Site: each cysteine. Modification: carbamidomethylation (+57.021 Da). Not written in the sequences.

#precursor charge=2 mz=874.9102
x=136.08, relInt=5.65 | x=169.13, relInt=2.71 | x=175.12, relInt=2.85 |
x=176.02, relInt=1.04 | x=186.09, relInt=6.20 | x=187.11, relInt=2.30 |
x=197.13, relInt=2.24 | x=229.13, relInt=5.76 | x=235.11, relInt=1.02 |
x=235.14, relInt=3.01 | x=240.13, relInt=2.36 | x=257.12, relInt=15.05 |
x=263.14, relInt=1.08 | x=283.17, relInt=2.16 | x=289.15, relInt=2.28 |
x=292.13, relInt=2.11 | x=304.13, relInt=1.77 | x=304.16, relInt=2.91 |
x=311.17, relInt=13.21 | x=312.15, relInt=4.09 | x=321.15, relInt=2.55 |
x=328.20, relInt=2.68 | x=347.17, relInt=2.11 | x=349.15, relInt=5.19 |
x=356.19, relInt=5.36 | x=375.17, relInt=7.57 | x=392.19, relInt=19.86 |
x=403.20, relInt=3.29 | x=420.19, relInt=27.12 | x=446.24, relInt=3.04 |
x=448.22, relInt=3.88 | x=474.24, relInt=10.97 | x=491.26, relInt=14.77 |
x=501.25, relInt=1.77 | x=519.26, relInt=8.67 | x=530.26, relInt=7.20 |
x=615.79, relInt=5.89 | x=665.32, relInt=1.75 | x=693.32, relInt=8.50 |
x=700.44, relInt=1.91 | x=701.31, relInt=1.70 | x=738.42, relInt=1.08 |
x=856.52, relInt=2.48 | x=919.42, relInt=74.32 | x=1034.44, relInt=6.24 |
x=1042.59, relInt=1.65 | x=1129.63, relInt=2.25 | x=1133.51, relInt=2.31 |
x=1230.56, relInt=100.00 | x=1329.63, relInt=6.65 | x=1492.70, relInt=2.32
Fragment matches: 175.12 is y1 +R; 304.16 is y2 +E; 530.26 is y4 +PE; 693.32 is y5 +Y; 919.42 is y7 +PE; 1034.44 is y8 +D; 1133.51 is y9 +V; 1230.56 is y10 +P; 615.79 is y10^2; 1329.63 is y11 +V; 665.32 is y11^2; 1492.70 is y12 +Y; 186.09 is b3 +AGG; 257.12 is b4 +A; 420.19 is b5 +Y; 519.26 is b6 +V; 501.25 is b6-H2O; 229.13 is a4; 392.19 is a5; 491.26 is a6; 169.13 is internal VP-CO; 197.13 is internal VP; 235.11 is internal AY; 235.14 is internal YV-CO; 263.14 is internal YV; 292.13 is internal GAY; 312.15 is internal PVD; 349.15 is internal GGAY; 136.08 is imm Y
Interpretation: AGGAYVPVDPEYPEER
Reliability: 0.99
Precursor mass error: +0.3 ppm; Cleavages seen: 11 of 15; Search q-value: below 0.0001; Taxon: Pseudomonas aeruginosa; Order taken from the database: A1-G3, P10-E11, P13-E14

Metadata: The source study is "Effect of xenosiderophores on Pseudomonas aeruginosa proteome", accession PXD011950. Source organism: Pseudomonas aeruginosa PAO1. Experimental condition: strain: PAO1; material: cell lysate; medium: iron-starvation medium. The digest was prepared with trypsin. Data were collected on Q Exactive.